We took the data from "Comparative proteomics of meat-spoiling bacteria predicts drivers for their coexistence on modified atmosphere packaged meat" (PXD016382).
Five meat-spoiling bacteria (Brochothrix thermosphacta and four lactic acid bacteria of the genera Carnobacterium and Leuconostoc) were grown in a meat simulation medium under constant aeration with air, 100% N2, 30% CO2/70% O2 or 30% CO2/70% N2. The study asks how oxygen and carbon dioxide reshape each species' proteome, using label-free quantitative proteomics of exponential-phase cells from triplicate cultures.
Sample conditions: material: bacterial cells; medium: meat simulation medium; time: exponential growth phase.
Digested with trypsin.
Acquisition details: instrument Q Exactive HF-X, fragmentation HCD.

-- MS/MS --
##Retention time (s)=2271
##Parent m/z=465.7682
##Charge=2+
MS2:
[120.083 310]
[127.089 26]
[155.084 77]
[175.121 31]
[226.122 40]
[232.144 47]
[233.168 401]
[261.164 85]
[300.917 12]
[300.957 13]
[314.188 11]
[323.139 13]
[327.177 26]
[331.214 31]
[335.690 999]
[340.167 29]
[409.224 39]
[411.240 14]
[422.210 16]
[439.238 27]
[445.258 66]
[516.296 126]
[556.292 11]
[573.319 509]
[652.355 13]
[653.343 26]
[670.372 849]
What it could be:
* IFPGANVGR	0.99
Formula: C42H67N13O11
Precursor mass error: +14.5 ppm
Bonds covered: 8 of 8
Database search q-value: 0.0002
Source protein: Large ribosomal subunit protein bL27 (rpmA, A0A1D2LZK1)
Residues: 54-62
Assigned peaks: imm F 120.083; int PG-CO 127.089; int PG 155.084; y1 175.121; int PGA 226.122; y2 232.144; a2 233.168; b2 261.164; y3-NH3 314.188; y7-NH3 2+ 327.177; y3 331.214; y7 2+ 335.690; int PGAN 340.167; y8 2+ 409.224; int PGANV 439.238; y4 445.258; y5 516.296; y6-NH3 556.292; y6 573.319; y7-NH3 653.343; y7 670.372